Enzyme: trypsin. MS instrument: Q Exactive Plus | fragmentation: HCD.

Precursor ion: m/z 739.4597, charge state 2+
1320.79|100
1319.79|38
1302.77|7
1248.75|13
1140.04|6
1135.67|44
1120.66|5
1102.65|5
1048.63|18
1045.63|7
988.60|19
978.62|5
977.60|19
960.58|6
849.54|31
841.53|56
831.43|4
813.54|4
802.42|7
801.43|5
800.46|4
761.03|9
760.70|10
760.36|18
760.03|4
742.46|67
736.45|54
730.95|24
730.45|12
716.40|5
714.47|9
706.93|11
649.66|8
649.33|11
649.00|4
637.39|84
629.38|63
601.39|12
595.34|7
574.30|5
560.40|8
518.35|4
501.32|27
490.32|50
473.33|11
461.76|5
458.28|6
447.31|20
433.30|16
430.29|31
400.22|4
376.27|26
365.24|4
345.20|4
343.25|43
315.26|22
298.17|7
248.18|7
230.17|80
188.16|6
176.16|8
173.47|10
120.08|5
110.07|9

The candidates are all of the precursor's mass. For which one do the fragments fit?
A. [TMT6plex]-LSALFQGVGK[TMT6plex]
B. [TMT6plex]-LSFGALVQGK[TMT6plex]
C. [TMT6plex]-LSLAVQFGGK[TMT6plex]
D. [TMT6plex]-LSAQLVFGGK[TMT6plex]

D, that is, [TMT6plex]-LSAQLVFGGK[TMT6plex]. b and y ions matched in the spectrum: 10 for A, 8 for B, 12 for C and 18 for D.

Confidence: 0.99
Interpreted peaks:
120.08: imm(F)
230.17: tag ion
315.26: a1+
343.25: b1+
376.27: y1+
400.22: internal SAQL
430.29: b2+
433.30: y2+
473.33: a3+
490.32: y3+
501.32: b3+
601.39: a4+
629.38: b4+
637.39: y4+
714.47: a5+
730.45: prec-H2O++
730.95: prec-NH3++
736.45: y5+
742.46: b5+
813.54: a6+
841.53: b6+
849.54: y6+
977.60: y7+
988.60: b7+
1045.63: b8+
1048.63: y8+
1102.65: b9+
1135.67: y9+